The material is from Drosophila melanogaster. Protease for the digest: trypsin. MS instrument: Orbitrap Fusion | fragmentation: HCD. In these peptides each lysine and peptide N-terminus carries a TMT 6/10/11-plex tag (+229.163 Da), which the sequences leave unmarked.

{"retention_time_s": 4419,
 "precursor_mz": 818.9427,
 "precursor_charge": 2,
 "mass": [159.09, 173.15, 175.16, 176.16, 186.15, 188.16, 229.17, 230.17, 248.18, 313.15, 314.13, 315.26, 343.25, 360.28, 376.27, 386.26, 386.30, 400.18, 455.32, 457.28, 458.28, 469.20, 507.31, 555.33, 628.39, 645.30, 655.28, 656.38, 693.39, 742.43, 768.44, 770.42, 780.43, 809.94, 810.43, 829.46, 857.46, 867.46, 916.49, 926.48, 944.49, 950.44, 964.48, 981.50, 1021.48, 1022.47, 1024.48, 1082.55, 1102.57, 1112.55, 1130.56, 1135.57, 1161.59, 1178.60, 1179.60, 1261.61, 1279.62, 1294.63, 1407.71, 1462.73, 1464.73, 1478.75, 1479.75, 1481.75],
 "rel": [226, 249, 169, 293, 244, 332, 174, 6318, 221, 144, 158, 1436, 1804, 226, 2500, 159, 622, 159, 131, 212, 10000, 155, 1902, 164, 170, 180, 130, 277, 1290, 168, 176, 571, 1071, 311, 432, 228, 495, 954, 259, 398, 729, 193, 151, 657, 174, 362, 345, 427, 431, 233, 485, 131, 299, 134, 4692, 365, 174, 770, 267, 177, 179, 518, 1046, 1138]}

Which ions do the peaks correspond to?
376.27 -> y1 +K, 507.31 -> y2 +M, 693.39 -> y3 +W, 780.43 -> y4 +S, 867.46 -> y5 +S, 981.50 -> y6 +N, 1082.55 -> y7 +T, 1179.60 -> y8 +P, 1294.63 -> y9 +D, 343.25 -> b1 +L, 458.28 -> b2 +D, 555.33 -> b3 +P, 656.38 -> b4 +T, 770.42 -> b5 +N, 857.46 -> b6 +S, 944.49 -> b7 +S, 1130.56 -> b8 +W, 1261.61 -> b9 +M, 964.48 -> y6-NH3, 1161.59 -> y8-H2O, 926.48 -> b7-H2O, 1112.55 -> b8-H2O, 315.26 -> a1, 628.39 -> a4, 742.43 -> a5, 829.46 -> a6, 916.49 -> a7, 1102.57 -> a8, 809.94 -> parent-H2O^2, 810.43 -> parent-NH3^2, 313.15 -> int(PTN), 314.13 -> int(DPT), 400.18 -> int(PTNS), 159.09 -> imm(W), 230.17 -> whole tag

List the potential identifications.
* LDPTNSSWMK, confident

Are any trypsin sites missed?
It has none.

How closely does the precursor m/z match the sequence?
Theoretical m/z 818.9421; mass error +0.7 ppm.

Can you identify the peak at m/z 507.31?
Ion: y2. m/z: 507.31. Corresponds to the last 2 residues (MK), charge 1+.

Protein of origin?
GH09802p (MESK2, Q9GU50), residues 300 to 309.